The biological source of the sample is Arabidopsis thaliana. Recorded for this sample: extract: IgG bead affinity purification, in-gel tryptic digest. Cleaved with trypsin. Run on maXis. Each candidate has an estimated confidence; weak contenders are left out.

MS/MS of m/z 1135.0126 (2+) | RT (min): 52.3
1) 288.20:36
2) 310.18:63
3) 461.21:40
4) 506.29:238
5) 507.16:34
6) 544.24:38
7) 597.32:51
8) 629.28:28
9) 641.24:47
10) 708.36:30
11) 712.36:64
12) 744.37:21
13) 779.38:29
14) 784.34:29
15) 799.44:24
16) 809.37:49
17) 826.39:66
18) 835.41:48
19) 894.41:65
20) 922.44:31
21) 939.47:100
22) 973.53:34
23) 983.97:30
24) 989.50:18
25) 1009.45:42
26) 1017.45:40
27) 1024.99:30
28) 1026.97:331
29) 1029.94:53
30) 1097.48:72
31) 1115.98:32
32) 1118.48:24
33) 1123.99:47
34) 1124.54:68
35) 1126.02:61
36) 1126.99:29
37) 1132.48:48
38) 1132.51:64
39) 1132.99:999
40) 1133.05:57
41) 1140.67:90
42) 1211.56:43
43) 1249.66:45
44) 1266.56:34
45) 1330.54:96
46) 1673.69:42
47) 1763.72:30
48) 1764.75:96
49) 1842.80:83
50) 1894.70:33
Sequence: TDPIGLDNLSM(+15.99)SDGESDPVYK - very high
Theoretical neutral mass: 2268.0104 Da | Error: +0.1 ppm | Intensity explained: 37% | Order not fixed by the main ion series: T1-D2, P3-I4, G5-L6, S10-S12, G14-E15, S16-D17, P18-V19, Y20-K21
Fragment ions: y2 = 310.18, y4 = 506.29, b6 = 597.32, y6 = 708.36, b7 = 712.36, b8-NH3 = 809.37, b8 = 826.39, y8 = 894.41, b9-NH3 = 922.44, b9 = 939.47, y9 = 1009.45, y19++ = 1026.97, p-H2O++ = 1126.02, y12 = 1330.54, b17 = 1763.72, y17 = 1842.80